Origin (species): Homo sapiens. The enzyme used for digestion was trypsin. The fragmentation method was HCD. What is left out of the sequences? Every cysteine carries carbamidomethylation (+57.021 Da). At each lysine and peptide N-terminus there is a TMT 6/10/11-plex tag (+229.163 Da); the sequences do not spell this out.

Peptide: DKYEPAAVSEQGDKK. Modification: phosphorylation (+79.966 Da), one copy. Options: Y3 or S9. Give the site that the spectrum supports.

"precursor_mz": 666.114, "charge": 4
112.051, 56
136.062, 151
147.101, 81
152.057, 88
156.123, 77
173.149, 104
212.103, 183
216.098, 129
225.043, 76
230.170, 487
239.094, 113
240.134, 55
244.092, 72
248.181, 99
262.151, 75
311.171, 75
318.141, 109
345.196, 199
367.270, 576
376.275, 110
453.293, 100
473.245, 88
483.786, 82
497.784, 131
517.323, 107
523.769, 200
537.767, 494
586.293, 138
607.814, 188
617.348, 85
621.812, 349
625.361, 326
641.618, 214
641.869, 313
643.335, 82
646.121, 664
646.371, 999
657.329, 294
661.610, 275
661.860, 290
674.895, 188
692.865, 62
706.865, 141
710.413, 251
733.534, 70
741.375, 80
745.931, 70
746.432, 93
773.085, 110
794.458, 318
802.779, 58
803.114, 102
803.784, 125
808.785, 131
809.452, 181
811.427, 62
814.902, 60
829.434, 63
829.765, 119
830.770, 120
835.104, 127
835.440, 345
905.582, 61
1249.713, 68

Ion(s) b4^2 at 537.767, b6^2 at 621.812 and y7^2 at 625.361: match for Y3, no match for S9. Modification site Y3, peptide DKY[+79.9663]EPAAVSEQGDKK.

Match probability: 0.99
Fragment matches:
tag ion: 230.170
PAA internal: 240.134
b1: 345.196
y2^2: 367.270
y1: 376.275
y4^2: 453.293
b3^2: 473.245
y5^2: 517.323
b4^2: 537.767
b5^2: 586.293
b6^2: 621.812
y7^2: 625.361
precursor-H3PO4^4: 641.618
precursor-H3PO4^4 isotope: 641.869
b7^2: 657.329
precursor-H2O^4: 661.610
precursor-NH3^4: 661.860
y8^2: 674.895
b8^2: 706.865
y9^2: 710.413
y2: 733.534
b9-H2O^2: 741.375
y10^2: 745.931
y10^2 isotope: 746.432
y14^3: 773.085
y11^2: 794.458
b10^2: 814.902
y4: 905.582
y7: 1249.713